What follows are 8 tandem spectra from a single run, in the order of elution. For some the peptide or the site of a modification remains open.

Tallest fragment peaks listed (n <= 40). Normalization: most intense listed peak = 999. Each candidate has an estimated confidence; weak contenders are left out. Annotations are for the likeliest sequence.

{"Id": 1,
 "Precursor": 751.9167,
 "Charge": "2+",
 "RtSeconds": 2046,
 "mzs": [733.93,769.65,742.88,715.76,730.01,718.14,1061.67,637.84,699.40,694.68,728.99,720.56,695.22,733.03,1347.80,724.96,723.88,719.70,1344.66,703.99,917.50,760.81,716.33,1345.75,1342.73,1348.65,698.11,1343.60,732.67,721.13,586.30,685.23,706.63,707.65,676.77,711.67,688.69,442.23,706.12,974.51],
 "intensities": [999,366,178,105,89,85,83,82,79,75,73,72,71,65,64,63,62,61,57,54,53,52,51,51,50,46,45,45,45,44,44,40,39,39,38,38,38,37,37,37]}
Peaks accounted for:
442.23	b1
586.30	y6
699.40	b4-H2O
742.88	p-H2O(2+)
917.50	b6
974.51	y10
1061.67	y11
Matches: {"(+304.21)-HSSTTVPTAAAR": "90%"}
Modified residues: a TMTpro tag on the N-terminus; Formula: C57[13C]7H108N18[15N]2O21; Error: +1.0 ppm; Backbone bonds with an ion: 3 of 11; Observed mass: 1501.819 Da

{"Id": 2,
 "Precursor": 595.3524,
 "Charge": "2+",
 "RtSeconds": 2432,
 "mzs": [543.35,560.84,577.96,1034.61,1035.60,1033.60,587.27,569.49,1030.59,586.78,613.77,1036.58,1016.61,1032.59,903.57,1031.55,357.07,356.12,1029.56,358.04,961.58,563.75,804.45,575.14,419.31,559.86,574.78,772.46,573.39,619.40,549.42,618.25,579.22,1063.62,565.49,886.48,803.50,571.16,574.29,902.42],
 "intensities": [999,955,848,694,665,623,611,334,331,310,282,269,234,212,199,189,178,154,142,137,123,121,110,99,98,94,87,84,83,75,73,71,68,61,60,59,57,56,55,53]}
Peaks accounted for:
419.31	b1
586.78	p-H2O(2+)
587.27	p-NH3(2+)
618.25	b3
803.50	b5
902.42	b6
Matches: {"(+304.21)-NAQGQVLR": "40%", "(+304.21)-ALDPASRR": "10%", "another sequence or form": "50%"}
More than one sequence is compatible with the scan.
Observed mass: 1188.690 Da

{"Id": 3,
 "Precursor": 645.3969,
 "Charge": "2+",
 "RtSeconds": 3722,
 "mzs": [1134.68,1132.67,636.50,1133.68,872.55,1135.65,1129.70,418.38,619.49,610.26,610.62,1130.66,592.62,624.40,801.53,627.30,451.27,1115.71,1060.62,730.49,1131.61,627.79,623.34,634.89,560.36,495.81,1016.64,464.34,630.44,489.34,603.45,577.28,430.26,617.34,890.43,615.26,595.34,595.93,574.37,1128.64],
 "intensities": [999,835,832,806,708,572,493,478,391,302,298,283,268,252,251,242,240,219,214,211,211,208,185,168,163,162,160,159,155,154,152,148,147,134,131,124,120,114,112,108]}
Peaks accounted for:
418.38	b1
489.34	b2
560.36	b3
574.37	y6
617.34	b4
636.50	p-H2O(2+)
730.49	y8
801.53	y9
872.55	y10
1016.64	b9
1115.71	b10
Matches: {"(+304.21)-LAAGVASAAVR": "95%"}
Modified residues: a TMTpro tag on the N-terminus; Formula: C50[13C]7H101N15[15N]2O16; Error: +0.4 ppm; Backbone bonds with an ion: 7 of 10; Observed mass: 1288.779 Da

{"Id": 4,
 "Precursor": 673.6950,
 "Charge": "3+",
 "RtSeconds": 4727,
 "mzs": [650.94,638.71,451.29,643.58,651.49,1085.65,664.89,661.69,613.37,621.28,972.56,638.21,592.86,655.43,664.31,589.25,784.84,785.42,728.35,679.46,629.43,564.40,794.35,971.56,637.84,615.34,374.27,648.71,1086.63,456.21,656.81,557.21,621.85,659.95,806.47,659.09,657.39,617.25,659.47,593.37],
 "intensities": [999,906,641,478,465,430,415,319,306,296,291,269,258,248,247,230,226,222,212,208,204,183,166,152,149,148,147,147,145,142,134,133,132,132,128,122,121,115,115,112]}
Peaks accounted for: nothing assigned
Matches: no reliable match
Observed mass: 2018.063 Da

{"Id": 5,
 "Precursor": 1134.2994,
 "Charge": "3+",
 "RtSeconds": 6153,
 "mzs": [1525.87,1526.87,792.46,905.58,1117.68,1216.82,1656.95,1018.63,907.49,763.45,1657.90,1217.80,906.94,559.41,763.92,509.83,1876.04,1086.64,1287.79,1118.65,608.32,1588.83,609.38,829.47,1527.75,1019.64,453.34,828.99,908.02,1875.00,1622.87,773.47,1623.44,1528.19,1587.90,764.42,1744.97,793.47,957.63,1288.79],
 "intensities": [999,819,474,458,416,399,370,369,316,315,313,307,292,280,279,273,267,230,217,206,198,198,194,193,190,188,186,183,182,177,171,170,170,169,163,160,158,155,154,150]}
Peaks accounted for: nothing assigned
Matches: no reliable match
Observed mass: 3399.876 Da

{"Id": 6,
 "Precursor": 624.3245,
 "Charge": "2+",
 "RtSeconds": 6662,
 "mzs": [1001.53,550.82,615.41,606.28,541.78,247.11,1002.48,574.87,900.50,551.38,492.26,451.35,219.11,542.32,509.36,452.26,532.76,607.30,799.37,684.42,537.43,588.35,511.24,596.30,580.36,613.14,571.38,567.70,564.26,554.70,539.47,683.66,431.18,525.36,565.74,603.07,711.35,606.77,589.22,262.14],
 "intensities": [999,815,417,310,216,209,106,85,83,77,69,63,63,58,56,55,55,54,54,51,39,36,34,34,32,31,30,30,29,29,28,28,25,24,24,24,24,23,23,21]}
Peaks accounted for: nothing assigned
Matches: no reliable match
Observed mass: 1246.634 Da

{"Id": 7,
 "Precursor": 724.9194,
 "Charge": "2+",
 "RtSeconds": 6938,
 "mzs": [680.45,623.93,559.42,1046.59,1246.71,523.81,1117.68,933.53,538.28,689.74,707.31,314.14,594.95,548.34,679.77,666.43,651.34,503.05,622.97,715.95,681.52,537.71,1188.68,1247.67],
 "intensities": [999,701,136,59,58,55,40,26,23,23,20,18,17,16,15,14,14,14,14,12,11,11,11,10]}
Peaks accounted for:
559.42	b7(2+)
933.53	b5
1046.59	b6
1117.68	b7
1246.71	b8
1247.67	b8 M+1
Matches: {"(+304.21)-ILTDWLAELA": "90%"}
Modified residues: a TMTpro tag on the N-terminus; Formula: C62[13C]7H110N12[15N]2O19; Error: -0.3 ppm; Backbone bonds with an ion: 4 of 9; Observed mass: 1447.824 Da

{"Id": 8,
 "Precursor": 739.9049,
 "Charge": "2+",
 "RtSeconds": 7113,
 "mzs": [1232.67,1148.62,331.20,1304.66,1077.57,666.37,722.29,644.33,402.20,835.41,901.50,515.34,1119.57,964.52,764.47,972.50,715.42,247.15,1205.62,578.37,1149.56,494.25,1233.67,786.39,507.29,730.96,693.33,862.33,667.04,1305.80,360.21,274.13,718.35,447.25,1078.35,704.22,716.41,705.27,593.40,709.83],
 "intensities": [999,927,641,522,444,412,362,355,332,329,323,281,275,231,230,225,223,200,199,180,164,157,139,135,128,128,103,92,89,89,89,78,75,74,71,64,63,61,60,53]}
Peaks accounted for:
274.13	y2
331.20	y3
402.20	y4
644.33	b5
730.96	p-H2O(2+)
835.41	y9
1077.57	b10
1148.62	b11
1205.62	b12
1304.66	b13
Matches: {"(+42.01)-MRRSAPAPAPAGVR": "60%", "another sequence or form": "40%"}
Observed mass: 1477.795 Da

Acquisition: The sample was sourced from Streptomyces formicae. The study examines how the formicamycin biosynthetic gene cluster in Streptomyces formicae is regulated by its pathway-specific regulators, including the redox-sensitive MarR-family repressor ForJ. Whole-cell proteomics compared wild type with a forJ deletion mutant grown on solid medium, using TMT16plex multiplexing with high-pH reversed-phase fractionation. Experimental condition: material: whole-cell biomass; medium: SFM agar; time: 5 days growth. Digestion: trypsin. Mass spectrometer Orbitrap Eclipse, fragmentation CID. Fragments were measured at unit resolution, so match them within 0.5 m/z.